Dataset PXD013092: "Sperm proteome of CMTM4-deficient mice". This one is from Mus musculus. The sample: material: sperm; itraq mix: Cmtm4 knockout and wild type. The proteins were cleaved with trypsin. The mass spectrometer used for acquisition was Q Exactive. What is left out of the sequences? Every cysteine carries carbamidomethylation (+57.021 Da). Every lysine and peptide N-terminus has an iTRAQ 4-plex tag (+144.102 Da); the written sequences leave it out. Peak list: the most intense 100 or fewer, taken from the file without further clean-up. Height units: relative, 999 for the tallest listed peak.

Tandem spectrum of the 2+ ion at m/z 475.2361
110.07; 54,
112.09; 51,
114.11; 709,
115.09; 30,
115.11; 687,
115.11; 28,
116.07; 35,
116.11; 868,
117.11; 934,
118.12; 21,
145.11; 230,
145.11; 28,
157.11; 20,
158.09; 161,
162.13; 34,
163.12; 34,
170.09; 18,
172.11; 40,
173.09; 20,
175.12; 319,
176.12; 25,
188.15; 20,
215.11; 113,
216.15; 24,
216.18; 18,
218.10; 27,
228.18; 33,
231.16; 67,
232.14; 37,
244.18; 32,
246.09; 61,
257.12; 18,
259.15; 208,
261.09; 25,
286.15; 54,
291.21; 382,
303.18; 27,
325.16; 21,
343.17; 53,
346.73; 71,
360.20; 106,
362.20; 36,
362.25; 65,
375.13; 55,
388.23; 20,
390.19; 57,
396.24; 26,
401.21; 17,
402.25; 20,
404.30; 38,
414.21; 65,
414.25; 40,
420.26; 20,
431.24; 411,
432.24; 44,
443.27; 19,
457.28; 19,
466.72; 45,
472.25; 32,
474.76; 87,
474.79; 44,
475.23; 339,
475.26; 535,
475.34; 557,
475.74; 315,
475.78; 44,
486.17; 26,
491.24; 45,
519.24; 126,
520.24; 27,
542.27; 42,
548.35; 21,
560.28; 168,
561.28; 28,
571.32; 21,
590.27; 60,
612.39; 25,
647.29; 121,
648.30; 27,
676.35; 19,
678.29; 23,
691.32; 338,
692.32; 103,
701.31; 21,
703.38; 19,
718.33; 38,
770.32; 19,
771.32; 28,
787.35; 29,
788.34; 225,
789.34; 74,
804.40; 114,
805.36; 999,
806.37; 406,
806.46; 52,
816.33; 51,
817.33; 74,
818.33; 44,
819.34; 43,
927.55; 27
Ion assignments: y1 (175.12); y2 (232.14); y3 (303.18); y4 (360.20); y5 (431.24); y6 (560.28); y7 (691.32); b1 (259.15); b2 (390.19); b3 (519.24); b4 (590.27); b5 (647.29); b6 (718.33); y1-H2O (157.11); y1-NH3 (158.09); y2-NH3 (215.11); y3-NH3 (286.15); y4-NH3 (343.17); y5-NH3 (414.21); y6-H2O (542.27); b6-NH3 (701.31); a1 (231.16); a2 (362.20); a3 (491.24); prec-NH3++ (466.72); prec++ (475.23); AGAG internal (257.12); ME internal (261.09); immonium R-NH3 (112.09); intact tag (145.11); tag reporter (114.11); tag reporter (115.11); tag reporter (115.11); tag reporter (116.11); tag reporter (117.11); tag reporter M+1 (118.12); y1 M+1 (176.12); y5 M+1 (432.24); b3 M+1 (520.24); y6 M+1 (561.28); b5 M+1 (648.30); y7 M+1 (692.32)
Peptide call: NMEAGAGR - 0.99
Formula: C34[13C]3H64N13[15N]O13S
Intensity explained: 57%
Backbone bonds with an ion: 7 of 7
Source protein: Triokinase/FMN cyclase (Tkfc, Q8VC30)
Protein positions: 536-543
Precursor neutral mass: 948.458 Da
Stretches of unproven order: none